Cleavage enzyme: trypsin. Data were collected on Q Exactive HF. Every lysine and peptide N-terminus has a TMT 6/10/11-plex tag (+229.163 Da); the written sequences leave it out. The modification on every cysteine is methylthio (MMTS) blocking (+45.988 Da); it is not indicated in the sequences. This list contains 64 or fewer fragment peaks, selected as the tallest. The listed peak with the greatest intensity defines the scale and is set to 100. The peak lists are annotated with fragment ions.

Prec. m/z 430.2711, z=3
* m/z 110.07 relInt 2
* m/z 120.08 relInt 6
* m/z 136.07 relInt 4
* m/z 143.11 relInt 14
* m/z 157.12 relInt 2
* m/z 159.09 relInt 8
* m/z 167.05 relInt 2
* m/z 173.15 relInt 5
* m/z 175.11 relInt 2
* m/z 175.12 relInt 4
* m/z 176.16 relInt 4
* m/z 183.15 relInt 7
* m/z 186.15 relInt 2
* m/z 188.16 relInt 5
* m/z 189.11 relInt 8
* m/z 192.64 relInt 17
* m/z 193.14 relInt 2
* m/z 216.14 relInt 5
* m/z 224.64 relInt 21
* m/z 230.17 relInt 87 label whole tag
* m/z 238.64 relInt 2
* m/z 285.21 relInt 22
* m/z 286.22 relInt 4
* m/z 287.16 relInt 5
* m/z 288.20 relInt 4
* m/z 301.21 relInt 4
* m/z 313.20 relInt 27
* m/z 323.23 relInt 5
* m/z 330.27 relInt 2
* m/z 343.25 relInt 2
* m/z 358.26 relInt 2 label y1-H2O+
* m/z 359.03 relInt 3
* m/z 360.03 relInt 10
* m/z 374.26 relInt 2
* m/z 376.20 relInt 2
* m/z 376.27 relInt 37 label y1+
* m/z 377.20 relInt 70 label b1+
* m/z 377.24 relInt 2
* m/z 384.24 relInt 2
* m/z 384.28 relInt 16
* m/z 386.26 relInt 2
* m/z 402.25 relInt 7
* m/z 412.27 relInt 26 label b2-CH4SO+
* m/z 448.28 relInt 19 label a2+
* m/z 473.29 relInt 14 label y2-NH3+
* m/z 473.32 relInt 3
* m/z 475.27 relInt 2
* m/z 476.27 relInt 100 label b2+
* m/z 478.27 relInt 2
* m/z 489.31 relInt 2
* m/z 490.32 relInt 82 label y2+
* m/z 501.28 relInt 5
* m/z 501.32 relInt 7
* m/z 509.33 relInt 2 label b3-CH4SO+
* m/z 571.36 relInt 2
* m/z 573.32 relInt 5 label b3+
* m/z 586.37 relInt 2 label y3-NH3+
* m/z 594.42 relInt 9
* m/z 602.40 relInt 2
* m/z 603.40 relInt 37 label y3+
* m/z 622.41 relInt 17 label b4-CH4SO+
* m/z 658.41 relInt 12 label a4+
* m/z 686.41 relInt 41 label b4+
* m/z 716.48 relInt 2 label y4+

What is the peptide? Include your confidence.
M[Oxidation]VPLLNK - 0.99

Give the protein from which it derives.
Junction plakoglobin (Jup, Q02257, Mus musculus), residues 273 to 279; number of other genes with the same peptide: 1.